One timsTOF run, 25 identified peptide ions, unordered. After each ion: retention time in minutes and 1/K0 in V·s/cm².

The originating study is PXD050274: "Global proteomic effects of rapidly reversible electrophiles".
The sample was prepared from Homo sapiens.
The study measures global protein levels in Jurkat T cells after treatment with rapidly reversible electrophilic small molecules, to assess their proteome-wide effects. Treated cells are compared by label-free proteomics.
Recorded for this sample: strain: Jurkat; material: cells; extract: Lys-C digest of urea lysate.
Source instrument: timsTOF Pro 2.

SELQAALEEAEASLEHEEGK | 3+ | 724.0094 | 44.2 min | 0.957
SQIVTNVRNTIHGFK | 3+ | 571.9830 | 27.4 min | 0.855
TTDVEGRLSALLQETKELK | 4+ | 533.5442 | 40.0 min | 0.827
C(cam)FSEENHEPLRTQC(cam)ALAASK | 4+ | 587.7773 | 23.1 min | 0.865
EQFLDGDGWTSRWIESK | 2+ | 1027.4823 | 38.7 min | 1.204
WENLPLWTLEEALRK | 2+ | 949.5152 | 47.9 min | 1.190
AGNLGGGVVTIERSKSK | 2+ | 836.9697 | 21.3 min | 1.110
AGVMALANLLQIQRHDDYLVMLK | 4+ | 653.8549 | 46.3 min | 0.895
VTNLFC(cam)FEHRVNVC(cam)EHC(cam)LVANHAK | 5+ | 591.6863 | 30.6 min | 0.843
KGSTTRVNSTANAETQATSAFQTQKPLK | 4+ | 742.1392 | 23.1 min | 0.966
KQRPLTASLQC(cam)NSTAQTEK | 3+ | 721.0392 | 18.6 min | 0.869
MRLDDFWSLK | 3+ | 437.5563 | 39.9 min | 0.728
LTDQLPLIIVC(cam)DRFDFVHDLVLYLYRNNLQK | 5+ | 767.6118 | 56.6 min | 0.930
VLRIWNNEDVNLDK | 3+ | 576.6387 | 31.9 min | 0.786
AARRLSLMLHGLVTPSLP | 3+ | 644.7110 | 37.8 min | 0.857
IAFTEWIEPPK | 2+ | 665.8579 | 41.1 min | 0.946
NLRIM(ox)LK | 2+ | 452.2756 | 23.9 min | 0.803
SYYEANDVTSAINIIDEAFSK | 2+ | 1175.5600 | 52.7 min | 1.241
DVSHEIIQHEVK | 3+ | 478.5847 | 23.1 min | 0.728
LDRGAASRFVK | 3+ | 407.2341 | 19.2 min | 0.747
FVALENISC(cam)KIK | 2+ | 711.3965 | 31.0 min | 1.025
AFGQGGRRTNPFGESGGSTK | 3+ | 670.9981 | 19.9 min | 0.878
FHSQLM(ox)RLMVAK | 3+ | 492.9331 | 25.4 min | 0.765
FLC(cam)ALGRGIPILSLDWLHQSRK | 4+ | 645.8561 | 44.6 min | 0.876
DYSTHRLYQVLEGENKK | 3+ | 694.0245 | 27.8 min | 0.927